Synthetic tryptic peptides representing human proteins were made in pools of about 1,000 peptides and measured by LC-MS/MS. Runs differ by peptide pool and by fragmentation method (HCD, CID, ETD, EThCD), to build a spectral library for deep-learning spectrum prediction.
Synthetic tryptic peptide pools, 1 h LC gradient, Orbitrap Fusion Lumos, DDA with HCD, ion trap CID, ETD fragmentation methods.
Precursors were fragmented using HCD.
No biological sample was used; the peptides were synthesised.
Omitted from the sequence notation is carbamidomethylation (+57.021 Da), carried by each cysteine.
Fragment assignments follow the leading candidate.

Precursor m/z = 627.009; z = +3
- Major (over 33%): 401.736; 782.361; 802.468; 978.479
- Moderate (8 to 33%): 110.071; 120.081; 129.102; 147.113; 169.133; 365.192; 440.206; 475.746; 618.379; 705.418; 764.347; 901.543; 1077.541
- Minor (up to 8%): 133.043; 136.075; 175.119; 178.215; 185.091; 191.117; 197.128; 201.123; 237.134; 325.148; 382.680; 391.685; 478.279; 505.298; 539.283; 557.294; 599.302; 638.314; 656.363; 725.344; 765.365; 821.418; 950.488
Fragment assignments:
110.071  immonium H
129.102  y(1)-H2O
133.043  immonium C(cam)
147.113  y(1)
169.133  internal PV-CO
185.091  internal PS
197.128  internal PV
201.123  y(4)-NH3++
237.134  b(2)
365.192  b(3)
382.680  b(7)-H2O++
391.685  b(7)++
401.736  y(8)++
440.206  b(8)++
478.279  b(4)
505.298  y(5)
539.283  b(10)++
557.294  internal PSLSTA
618.379  y(6)
638.314  b(5)
705.418  y(7)
725.344  b(6)
764.347  b(7)-H2O
782.361  b(7)
802.468  y(8)
901.543  y(9)
950.488  a(9)
978.479  b(9)
1077.541  b(10)
Candidate peptides:
1. VHQICSGPVVPSLSTAVK (very strong)
PTMs: only the fixed ones | Molecular formula: C82H139N23O25S | Backbone bonds with an ion: 13 of 17 | Observed mass: 1878.005 Da | Termini: one end was not made by the enzyme | Order not fixed by the main ion series: V1-H2, S14-V17